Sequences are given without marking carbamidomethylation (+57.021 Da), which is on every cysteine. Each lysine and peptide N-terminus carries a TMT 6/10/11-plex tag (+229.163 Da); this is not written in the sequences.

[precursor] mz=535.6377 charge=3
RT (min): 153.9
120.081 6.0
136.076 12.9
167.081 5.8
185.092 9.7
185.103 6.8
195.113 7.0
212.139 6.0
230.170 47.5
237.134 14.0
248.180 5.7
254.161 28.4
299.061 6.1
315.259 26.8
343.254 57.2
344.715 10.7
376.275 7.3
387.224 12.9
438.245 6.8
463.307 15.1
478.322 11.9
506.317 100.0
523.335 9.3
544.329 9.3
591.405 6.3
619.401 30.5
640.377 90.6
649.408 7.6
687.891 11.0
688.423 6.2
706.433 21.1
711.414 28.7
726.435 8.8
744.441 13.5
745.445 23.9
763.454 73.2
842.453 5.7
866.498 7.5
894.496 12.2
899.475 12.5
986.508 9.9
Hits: {"IYISGMAPRPSLA": "high"}
Mods: only the fixed ones
Theoretical neutral mass: 1603.8959 Da
Explained intensity: 82%
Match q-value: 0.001
Protein match: Vitronectin (VTN, P04004)
Peptide ends: one end was not made by the enzyme
Ion assignments: immonium Y = 136.076; internal PS-H2O = 167.081; internal PS = 185.092; cleaved tag = 230.170; internal PR = 254.161; a1 = 315.259; b1 = 343.254; y4 = 387.224; internal PRPS = 438.245; a2 = 478.322; b2 = 506.317; a3 = 591.405; b3 = 619.401; y6 = 640.377; b4-H2O = 688.423; b4 = 706.433; y7 = 711.414; b5-H2O = 745.445; b5 = 763.454; y8 = 842.453; a6 = 866.498; b6 = 894.496; y9 = 899.475; y10 = 986.508

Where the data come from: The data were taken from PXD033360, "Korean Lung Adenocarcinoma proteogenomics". Sample organism: Homo sapiens. Sample conditions: material: lung tissue; clinical group: never-smoker lung adenocarcinoma without EGFR or ALK alteration; extract: tryptic peptides, high-pH reversed-phase fraction, global proteome; fraction: 24. The proteins were cleaved with trypsin. Precursors were fragmented using HCD; instrument: Q Exactive.